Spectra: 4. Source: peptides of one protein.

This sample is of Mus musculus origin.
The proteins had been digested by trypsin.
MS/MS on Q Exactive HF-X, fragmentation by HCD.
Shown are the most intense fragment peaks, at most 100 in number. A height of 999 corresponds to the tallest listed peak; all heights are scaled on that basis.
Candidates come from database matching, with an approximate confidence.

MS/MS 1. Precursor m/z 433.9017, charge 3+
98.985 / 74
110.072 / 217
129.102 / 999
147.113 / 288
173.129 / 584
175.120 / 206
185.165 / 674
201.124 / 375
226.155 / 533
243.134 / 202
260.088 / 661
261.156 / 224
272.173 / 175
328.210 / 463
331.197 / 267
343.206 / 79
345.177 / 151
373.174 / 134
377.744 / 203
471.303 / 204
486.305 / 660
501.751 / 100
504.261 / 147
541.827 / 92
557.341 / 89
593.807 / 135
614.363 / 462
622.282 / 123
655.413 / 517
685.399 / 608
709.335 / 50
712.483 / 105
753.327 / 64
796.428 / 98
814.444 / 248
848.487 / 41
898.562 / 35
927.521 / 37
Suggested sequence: LSGDLEAGAPKNK (confident)
Annotated peaks:
129.102: y(1)-H2O+
147.113: y(1)+
173.129: a(2)+
201.124: b(2)+
260.088: int SGD
261.156: y(2)+
343.206: y(7)++
345.177: a(4)+
373.174: b(4)+
486.305: y(4)+
557.341: y(5)+
593.807: y(12)++
614.363: y(6)+
685.399: y(7)+
796.428: y(8)-H2O+
814.444: y(8)+
927.521: y(9)+

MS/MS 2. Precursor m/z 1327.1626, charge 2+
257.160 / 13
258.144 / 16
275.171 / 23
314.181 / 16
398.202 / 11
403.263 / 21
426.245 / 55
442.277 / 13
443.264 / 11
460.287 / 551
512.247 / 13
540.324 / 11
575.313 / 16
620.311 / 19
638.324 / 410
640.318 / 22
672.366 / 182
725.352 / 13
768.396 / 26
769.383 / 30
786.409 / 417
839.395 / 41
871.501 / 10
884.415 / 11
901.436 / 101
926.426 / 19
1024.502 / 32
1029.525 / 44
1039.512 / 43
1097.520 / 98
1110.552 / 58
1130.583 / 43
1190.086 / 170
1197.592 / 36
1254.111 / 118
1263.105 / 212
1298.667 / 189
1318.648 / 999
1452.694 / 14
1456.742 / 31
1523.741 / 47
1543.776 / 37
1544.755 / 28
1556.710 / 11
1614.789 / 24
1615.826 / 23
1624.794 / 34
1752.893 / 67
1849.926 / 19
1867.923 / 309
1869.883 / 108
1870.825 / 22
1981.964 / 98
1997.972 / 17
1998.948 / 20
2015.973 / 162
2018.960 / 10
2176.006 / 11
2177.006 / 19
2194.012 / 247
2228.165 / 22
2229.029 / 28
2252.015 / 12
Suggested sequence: ATPRPDSNSLASSAPATKDNPDGKQK (confident)
Annotated peaks:
257.160: y(2)-H2O+
258.144: y(2)-NH3+
275.171: y(2)+
314.181: int GKQ
398.202: int PDGK
403.263: y(3)+
426.245: b(4)+
442.277: y(4)-H2O+
443.264: y(4)-NH3+
460.287: y(4)+
575.313: y(5)+
620.311: b(6)-H2O+
638.324: b(6)+
672.366: y(6)+
725.352: b(7)+
768.396: y(7)-H2O+
769.383: y(7)-NH3+
786.409: y(7)+
839.395: b(8)+
884.415: y(8)-NH3+
901.436: y(8)+
926.426: b(9)+
1029.525: y(9)+
1039.512: b(10)+
1097.520: b(22)++
1110.552: b(11)+
1130.583: y(10)+
1190.086: b(24)++
1197.592: b(12)+
1254.111: b(25)++
1298.667: y(12)+
1318.648: parent-NH3++
1452.694: b(15)+
1456.742: y(14)+
1523.741: b(16)+
1543.776: y(15)+
1614.789: y(16)+
1624.794: b(17)+
1752.893: b(18)+
1849.926: b(19)-H2O+
1867.923: b(19)+
1981.964: b(20)+
1997.972: y(20)-H2O+
1998.948: y(20)-NH3+
2015.973: y(20)+
2176.006: b(22)-H2O+
2177.006: b(22)-NH3+
2194.012: b(22)+

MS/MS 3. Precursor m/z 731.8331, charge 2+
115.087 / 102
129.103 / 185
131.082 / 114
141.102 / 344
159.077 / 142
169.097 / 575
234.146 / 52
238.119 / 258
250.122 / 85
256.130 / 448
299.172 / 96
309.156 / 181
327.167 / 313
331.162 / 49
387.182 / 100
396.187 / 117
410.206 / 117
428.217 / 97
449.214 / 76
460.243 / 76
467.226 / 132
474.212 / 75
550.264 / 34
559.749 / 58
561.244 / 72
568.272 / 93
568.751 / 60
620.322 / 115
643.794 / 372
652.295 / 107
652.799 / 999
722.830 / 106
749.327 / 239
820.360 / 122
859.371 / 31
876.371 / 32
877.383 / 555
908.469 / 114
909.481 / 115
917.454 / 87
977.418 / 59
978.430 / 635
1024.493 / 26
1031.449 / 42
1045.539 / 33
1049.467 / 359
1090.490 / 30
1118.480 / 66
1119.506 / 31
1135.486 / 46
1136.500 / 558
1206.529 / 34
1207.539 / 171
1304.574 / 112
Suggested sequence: GTPASATGASTSSHCK (confident)
Annotated peaks:
129.103: y(1)-H2O+
131.082: a(2)+
141.102: int PA-CO
159.077: b(2)+
169.097: int PA
238.119: b(3)-H2O+
250.122: y(2)+
256.130: b(3)+
299.172: a(4)+
309.156: b(4)-H2O+
327.167: b(4)+
331.162: int ASAT
387.182: y(3)+
396.187: b(5)-H2O+
428.217: int PASAT
467.226: b(6)-H2O+
474.212: y(4)+
559.749: y(12)-H2O++
561.244: y(5)+
568.272: b(7)-H2O+
568.751: y(12)++
643.794: y(14)-H2O++
652.799: y(14)++
722.830: parent-H2O++
749.327: y(7)+
820.360: y(8)+
859.371: y(9)-H2O+
877.383: y(9)+
978.430: y(10)+
1031.449: y(11)-H2O+
1049.467: y(11)+
1118.480: y(12)-H2O+
1136.500: y(12)+
1207.539: y(13)+

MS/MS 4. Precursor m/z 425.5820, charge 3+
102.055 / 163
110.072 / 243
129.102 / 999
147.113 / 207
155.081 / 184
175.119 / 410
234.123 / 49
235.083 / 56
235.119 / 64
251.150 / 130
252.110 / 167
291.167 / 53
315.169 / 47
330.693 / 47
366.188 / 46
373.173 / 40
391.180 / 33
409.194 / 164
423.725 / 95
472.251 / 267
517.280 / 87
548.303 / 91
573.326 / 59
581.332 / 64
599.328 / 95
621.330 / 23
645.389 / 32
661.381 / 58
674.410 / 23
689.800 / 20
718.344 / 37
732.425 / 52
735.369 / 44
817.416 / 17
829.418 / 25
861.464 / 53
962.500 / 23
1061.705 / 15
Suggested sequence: LKATEAIKESGK (confident)
Annotated peaks:
102.055: imm E
129.102: y(1)-H2O+
147.113: y(1)+
291.167: y(3)+
517.280: y(10)++
548.303: y(5)+
581.332: y(11)++
661.381: y(6)+
732.425: y(7)+
861.464: y(8)+

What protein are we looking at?
Treacle protein (Tcof1, O08784).

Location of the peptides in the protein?
GTPASATGASTSSHCK (566-581), ATPRPDSNSLASSAPATKDNPDGKQK (1065-1090), LKATEAIKESGK (1172-1183), LSGDLEAGAPKNK (1190-1202).

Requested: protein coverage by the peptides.
67 of 1320 residues covered (5%).